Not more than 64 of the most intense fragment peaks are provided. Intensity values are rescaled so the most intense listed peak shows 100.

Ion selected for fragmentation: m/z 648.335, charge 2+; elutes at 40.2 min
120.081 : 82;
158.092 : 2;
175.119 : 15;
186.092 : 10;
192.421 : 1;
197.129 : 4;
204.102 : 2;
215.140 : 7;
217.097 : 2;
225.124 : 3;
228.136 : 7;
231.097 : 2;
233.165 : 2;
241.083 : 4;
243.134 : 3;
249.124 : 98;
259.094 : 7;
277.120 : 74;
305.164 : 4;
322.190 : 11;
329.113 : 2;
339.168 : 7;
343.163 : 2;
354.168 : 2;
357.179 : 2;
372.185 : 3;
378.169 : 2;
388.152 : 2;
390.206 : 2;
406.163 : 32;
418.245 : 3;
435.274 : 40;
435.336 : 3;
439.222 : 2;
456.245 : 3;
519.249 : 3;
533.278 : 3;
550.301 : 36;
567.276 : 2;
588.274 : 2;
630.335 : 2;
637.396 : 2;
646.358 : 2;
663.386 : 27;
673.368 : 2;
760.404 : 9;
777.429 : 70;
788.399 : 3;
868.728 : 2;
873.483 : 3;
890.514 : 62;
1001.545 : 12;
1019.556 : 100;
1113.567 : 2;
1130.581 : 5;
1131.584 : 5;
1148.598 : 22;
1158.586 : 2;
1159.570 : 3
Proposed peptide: FEELNLDLFR (99%)
Modified residues: none
Chemical formula: C60H90N14O18
Calculated mass: 1294.6558 Da
Explained intensity: 93%
Species: Drosophila melanogaster
Precursor neutral mass: 1294.655 Da
Marked peaks:
y1 175.12
y2 322.19
y3 435.27
y4 550.30
y5 663.39
y6 777.43
y7 890.51
y8 1019.56
y9 1148.60
b2 277.12
b3 406.16
b4 519.25
y1-NH3 158.09
y2-NH3 305.16
y3-NH3 418.25
y4-NH3 533.28
y5-NH3 646.36
y6-NH3 760.40
y7-NH3 873.48
y8-H2O 1001.55
y9-H2O 1130.58
b3-H2O 388.15
a2 249.12
a3 378.17
internal-EL-CO 215.14
internal-EL-H2O 225.12
internal-LN 228.14
internal-EE-CO 231.10
internal-EE-H2O 241.08
internal-EL 243.13
internal-EE 259.09
internal-ELN-H2O 339.17
internal-NLD 343.16
internal-ELN 357.18
internal-LNLD 456.25
imm F 120.08
y9-H2O M+1 1131.58

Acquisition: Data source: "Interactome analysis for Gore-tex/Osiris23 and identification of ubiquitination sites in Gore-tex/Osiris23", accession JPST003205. The sample was obtained from Drosophila melanogaster. Sample conditions: strain: Schneider 2 (S2) cells; material: cultured cells; medium: Sf-900II serum-free medium. The peptides come from proteins digested with trypsin.